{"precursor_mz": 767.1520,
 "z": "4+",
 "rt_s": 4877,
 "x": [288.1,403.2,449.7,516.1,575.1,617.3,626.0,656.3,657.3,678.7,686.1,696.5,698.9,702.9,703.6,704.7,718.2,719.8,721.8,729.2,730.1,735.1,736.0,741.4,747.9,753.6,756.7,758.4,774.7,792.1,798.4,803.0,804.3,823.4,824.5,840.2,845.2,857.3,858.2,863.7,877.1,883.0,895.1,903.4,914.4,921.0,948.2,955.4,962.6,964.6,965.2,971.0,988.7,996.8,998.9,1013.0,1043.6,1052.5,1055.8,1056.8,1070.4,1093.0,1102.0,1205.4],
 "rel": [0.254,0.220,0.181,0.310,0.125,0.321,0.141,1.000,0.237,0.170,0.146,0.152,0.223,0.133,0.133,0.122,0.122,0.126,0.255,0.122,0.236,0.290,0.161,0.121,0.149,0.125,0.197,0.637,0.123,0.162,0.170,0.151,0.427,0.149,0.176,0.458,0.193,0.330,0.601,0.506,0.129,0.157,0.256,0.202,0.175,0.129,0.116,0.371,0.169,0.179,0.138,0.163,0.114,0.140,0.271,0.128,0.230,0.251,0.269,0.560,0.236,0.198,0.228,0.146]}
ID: (tmt)-LALEPDSPC(cam)TFLSAGEDAVVFTIDLR
Probability: 0.99
PTMs: a TMT 6/10/11-plex tag on the N-terminus and carbamidomethylation on C9
Chemical formula: C134[13C]4H218N31[15N]O44S
Precursor mass error: +5.2 ppm
Explained intensity: 30%
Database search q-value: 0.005
Protein match: DDB1- and CUL4-associated factor 8 (DCAF8, Q5TAQ9)
Species: Homo sapiens
Labelled peaks:
ion	m/z
y2	288.1
y3	403.2
y4	516.1
y5	617.3
b4	656.3
b4 isotope	657.3
y13++	703.6
b14-H2O++	857.3
y16++	877.1
b15++	895.1
b7	955.4
y8	962.6
b8	1052.5
b19-H2O++	1093.0
b19++	1102.0

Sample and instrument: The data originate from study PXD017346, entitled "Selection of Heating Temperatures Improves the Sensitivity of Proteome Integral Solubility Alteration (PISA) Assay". Taxon: Homo sapiens. Recorded for this sample: material: cell line lysate. The enzyme used for digestion was trypsin. Fragment spectra were generated by CID and measured on Orbitrap Fusion. Fragment masses are of low resolution, good to about 0.5 m/z.